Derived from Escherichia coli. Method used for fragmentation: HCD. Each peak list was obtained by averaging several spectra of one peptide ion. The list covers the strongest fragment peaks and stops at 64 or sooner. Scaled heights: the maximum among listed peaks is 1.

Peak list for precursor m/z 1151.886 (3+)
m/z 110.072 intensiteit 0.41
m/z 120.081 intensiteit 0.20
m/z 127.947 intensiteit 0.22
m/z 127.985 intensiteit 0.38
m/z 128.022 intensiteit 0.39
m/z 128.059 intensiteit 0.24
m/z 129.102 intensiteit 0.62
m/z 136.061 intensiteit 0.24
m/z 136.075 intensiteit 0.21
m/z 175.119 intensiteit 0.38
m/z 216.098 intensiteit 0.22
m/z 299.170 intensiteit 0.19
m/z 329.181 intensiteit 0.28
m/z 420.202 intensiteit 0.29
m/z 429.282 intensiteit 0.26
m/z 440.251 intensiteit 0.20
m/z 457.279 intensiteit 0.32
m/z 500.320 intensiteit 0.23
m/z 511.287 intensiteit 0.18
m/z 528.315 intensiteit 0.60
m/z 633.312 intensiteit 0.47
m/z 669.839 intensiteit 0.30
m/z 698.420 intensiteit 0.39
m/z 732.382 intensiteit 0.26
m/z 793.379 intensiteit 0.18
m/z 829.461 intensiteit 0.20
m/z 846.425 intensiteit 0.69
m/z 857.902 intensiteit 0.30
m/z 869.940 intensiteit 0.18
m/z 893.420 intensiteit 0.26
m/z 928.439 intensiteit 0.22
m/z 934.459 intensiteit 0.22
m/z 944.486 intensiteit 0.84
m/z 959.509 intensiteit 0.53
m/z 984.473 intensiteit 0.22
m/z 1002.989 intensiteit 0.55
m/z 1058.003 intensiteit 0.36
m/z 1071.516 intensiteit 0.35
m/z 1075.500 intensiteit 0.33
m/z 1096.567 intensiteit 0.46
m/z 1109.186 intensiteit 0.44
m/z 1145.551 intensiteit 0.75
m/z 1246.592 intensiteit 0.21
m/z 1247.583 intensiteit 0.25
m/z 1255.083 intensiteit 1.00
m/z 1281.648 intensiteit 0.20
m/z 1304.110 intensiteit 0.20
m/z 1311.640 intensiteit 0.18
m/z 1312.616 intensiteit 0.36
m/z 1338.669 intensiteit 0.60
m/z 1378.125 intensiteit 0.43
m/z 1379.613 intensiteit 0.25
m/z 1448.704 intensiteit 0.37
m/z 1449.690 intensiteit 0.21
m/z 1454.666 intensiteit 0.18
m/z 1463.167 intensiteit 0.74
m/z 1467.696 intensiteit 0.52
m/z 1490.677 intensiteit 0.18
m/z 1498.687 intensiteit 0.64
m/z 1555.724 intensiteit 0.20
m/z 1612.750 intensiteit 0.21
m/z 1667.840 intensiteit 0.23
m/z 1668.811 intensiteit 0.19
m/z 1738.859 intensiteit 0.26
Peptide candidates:
- KTN[Deamidated]LAGLMDGYFHHEASIEGGQHLNVNVMNR, high, 99%
Mods: deamidation on N3 | Elemental formula: C148H229N45O47S2 | Monoisotopic mass: 3452.6354 Da | Bonds covered: 21 of 30 | Taxon: Escherichia coli
Ion assignments: 110.072 is Imm-H, 120.081 is Imm-F, 136.075 is Imm-Y, 175.119 is y1, 420.202 is y3, 440.251 is b4-18, 511.287 is b5-18, 633.312 is y5, 669.839 is y12^2, 732.382 is y6, 846.425 is y7, 869.940 is y16^2, 928.439 is b9-17, 934.459 is y17^2, 959.509 is y8, 984.473 is b10-18, 1002.989 is y18^2, 1071.516 is y19^2, 1075.500 is y29^3, 1096.567 is y9, 1109.186 is y30^3, 1246.592 is y22-17^2, 1255.083 is y22^2, 1281.648 is y11, 1312.616 is b12, 1338.669 is y12, 1378.125 is y24^2, 1449.690 is b13, 1454.666 is y26-17^2, 1463.167 is y26^2, 1467.696 is y13, 1498.687 is y27^2, 1612.750 is y29^2, 1667.840 is y15, 1738.859 is y16